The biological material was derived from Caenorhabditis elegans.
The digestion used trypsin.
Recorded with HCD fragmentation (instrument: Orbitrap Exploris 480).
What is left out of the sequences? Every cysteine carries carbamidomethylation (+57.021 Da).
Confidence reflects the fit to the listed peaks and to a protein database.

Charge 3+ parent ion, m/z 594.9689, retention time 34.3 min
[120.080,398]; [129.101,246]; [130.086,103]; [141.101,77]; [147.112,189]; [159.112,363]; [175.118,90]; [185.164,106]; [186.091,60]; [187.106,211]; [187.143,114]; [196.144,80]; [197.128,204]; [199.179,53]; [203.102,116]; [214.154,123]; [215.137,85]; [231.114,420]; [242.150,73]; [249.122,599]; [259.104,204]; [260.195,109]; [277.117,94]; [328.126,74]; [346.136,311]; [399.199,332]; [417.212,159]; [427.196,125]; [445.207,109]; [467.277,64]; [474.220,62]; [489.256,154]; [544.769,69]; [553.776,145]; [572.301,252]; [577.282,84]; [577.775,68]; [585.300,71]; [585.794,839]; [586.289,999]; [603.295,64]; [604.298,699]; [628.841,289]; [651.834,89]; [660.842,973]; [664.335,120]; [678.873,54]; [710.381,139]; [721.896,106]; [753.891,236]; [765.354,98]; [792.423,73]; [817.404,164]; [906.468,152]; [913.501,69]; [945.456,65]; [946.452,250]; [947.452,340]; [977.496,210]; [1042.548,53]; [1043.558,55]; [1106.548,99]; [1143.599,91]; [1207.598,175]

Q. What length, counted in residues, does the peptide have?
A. 15 residues.

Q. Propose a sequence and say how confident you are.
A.
1. EFSVITEANKEM(+15.99)QLK | 99%

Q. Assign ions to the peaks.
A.
147.11,y1
260.20,y2
664.34,y5
792.42,y6
906.47,y7
977.50,y8
489.26,y8(2+)
1106.55,y9
553.78,y9(2+)
1207.60,y10
604.30,y10(2+)
660.84,y11(2+)
710.38,y12(2+)
753.89,y13(2+)
277.12,b2
129.10,y1-H2O
130.09,y1-NH3
913.50,y8-CH4SO
1042.55,y9-CH4SO
544.77,y9-H2O(2+)
1143.60,y10-CH4SO
572.30,y10-CH4SO(2+)
628.84,y11-CH4SO(2+)
651.83,y11-H2O(2+)
721.90,y13-CH4SO(2+)
259.10,b2-H2O
346.14,b3-H2O
445.21,b4-H2O
249.12,a2
159.11,internal-SV-CO
187.11,internal-SV
187.14,internal-IT-CO
197.13,internal-IT-H2O
214.15,internal-QL-CO
215.14,internal-IT
242.15,internal-QL
120.08,imm. F
1043.56,y9-CH4SO M+1